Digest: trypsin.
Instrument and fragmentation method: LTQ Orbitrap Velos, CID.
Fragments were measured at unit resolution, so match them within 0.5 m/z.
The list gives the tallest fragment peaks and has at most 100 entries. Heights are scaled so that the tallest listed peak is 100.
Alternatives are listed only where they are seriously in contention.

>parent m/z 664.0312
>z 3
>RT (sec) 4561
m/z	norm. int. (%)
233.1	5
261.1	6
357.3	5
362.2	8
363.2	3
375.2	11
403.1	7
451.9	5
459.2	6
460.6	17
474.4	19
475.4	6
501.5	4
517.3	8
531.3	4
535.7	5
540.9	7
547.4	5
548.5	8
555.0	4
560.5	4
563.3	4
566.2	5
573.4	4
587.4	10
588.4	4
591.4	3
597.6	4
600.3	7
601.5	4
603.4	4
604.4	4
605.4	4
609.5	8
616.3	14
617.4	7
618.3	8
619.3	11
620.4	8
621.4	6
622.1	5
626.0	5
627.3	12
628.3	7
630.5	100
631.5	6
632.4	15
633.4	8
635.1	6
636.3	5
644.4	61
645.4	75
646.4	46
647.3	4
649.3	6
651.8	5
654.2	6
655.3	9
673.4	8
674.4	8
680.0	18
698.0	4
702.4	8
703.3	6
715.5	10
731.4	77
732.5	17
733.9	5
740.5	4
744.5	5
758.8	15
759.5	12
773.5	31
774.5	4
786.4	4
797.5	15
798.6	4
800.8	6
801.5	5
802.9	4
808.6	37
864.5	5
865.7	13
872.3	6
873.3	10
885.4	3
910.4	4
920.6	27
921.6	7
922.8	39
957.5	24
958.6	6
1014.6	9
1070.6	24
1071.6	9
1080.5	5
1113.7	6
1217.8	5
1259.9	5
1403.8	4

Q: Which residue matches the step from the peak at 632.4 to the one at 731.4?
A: Between the peaks lies a gap of 99.0, matching valine (V), for which the residue mass is 99.1.

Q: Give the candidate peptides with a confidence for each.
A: LFELEVPEIFEGIVEVK
Confidence: very high, 99%
Other contenders: n/a

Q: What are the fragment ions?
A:
  630.5 y11²⁺
  731.4 b6
  644.4 y6
  922.8 b16²⁺
  808.6 b14²⁺
  773.5 y7
  920.6 y8
  1070.6 b9
  957.5 b8
  474.4 y4
  680.0 y12²⁺
  732.5 b6 M+1
  460.6 y8²⁺
  758.8 b13²⁺
  632.4 b5
  865.7 y15²⁺
  375.2 y3
  587.4 y5
  873.3 b15²⁺
  1071.6 b9 M+1
  609.5 b10²⁺
  517.3 y9²⁺
  362.2 a3
  702.4 b12²⁺
  921.6 y8 M+1
  475.4 y4 M+1
  261.1 b2
  958.6 b8 M+1
  357.3 y3-H2O
  1259.9 y11
  744.5 y13²⁺
  1217.8 b10
  588.4 y5 M+1
  774.5 y7 M+1
  1403.8 b12

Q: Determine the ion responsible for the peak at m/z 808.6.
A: The peak at m/z 808.6 is assigned to b14²⁺, which represents the first 14 residues (LFELEVPEIFEGIV), charge 2+.

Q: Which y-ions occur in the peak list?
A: y3, y4, y5, y6, y7, y8, y9, y11, y12, y13 and y15.

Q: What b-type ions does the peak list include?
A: b2, b5, b6, b8, b9, b10, b12, b13, b14, b15 and b16.

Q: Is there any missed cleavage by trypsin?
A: No.